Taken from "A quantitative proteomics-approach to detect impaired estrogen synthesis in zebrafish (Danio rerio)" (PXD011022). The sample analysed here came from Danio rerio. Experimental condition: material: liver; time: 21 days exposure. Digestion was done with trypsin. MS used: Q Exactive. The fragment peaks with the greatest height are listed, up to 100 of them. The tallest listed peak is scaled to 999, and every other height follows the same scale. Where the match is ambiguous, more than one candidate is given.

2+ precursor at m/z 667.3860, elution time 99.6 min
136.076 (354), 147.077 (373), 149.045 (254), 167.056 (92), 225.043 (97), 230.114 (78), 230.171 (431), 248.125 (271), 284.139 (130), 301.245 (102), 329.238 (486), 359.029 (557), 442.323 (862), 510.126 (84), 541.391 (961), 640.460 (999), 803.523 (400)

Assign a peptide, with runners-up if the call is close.
(tmt)-VLVVYPWTQ (prob. 99%)

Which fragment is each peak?
immonium Y (136.076); y1 (147.077); y2-H2O (230.114); tag ion (230.171); y2 (248.125); int PW (284.139); a1 (301.245); b1 (329.238); b2 (442.323); b3 (541.391); b4 (640.460); b5 (803.523)

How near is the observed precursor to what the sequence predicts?
Error in ppm: -5.3 (calculated m/z 667.3895).

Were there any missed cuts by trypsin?
Count: 0.